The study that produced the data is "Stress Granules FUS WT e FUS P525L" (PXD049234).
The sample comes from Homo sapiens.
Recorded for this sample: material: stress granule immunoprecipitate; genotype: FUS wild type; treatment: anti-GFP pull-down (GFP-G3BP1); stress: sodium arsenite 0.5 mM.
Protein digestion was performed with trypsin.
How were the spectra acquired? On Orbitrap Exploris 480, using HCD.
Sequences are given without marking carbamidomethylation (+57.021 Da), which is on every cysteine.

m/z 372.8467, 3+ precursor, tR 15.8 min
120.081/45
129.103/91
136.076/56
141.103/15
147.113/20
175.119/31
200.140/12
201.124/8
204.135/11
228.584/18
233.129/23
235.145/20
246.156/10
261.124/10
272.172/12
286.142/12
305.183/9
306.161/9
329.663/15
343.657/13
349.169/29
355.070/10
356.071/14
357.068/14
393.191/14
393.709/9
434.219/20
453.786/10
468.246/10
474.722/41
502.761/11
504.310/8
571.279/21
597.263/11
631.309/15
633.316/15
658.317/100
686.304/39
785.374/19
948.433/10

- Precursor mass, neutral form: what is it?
  With 1.00728 as the proton mass, (m/z − 1.00728) × 3 = 1115.518 Da.

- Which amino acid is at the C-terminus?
  Arginine, written R.

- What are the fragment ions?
  136.08 immonium Y | 141.10 a2 | 175.12 y1 | 286.14 y4++ | 306.16 y2 | 343.66 y5++ | 349.17 y8+++ | 393.19 y6++ | 434.22 y3 | 474.72 y7++ | 571.28 y4 | 686.30 y5 | 785.37 y6 | 948.43 y7

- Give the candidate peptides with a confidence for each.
  APYVDHQMR
Estimated confidence: 99%
Next best: none